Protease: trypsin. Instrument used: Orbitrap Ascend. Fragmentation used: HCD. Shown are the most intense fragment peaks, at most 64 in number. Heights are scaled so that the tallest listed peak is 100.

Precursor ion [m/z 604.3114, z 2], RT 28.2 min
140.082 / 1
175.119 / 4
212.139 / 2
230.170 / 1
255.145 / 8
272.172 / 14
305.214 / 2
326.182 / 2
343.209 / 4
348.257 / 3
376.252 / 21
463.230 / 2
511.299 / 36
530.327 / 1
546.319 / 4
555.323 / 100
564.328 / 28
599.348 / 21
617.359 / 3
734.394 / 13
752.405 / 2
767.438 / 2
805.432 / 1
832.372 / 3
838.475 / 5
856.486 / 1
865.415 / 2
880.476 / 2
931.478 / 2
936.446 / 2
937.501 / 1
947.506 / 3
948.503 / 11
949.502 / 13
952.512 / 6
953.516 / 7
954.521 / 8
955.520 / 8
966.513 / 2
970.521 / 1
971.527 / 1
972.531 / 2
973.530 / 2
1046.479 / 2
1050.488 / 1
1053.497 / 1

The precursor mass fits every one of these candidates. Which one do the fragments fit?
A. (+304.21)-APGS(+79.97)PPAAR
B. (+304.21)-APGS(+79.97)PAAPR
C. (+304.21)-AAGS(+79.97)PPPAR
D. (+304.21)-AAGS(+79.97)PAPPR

B fits best. b and y ion matches: 5 for A, 9 for B, 5 for C and 5 for D.

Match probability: 0.99
Interpreted peaks:
| m/z | ion |
|---|---|
| 555.323 | precursor-H3PO4^2+ |
| 511.299 | y5 |
| 376.252 | b1 |
| 599.348 | b4-H3PO4 |
| 272.172 | y2 |
| 734.394 | y8-H3PO4 |
| 255.145 | y2-NH3 |
| 838.475 | b7-H3PO4 |
| 343.209 | y3 |
| 175.119 | y1 |
| 348.257 | a1 |
| 832.372 | y8 |
| 936.446 | b7 |
| 767.438 | b6-H3PO4 |
| 305.214 | intact tag |
| 865.415 | b6 |
| 326.182 | y3-NH3 |
| 530.327 | b3 |